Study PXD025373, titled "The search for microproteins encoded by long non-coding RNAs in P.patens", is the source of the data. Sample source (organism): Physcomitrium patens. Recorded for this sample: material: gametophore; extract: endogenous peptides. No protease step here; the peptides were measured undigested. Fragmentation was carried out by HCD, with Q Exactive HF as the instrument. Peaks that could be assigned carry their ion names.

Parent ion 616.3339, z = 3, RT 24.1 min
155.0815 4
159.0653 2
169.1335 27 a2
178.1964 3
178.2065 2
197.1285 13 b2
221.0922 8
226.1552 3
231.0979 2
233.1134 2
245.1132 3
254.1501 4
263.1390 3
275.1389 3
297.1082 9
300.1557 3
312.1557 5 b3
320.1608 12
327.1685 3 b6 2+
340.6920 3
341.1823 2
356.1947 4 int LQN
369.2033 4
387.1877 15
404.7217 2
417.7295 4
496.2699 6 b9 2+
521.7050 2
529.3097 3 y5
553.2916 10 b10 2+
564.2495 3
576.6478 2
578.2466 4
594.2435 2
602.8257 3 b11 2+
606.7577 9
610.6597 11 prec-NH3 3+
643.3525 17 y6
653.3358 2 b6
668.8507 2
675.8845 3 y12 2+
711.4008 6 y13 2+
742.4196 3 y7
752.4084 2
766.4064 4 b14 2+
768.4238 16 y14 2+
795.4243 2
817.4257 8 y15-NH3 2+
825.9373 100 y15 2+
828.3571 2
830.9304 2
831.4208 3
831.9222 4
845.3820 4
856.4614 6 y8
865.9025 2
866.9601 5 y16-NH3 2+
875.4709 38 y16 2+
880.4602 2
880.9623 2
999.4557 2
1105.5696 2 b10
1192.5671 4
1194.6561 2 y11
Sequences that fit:
1) PVDNARPLQNVNGRPVT (confidence 0.99)
PTMs: none
Chemical formula: C78H131N27O25
Theoretical neutral mass: 1845.9809 Da
Share of listed intensity explained: 66%
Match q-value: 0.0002
Neutral mass: 1845.980 Da
Residues whose order the peaks leave open: P7-Q9, G13-R14, P15-T17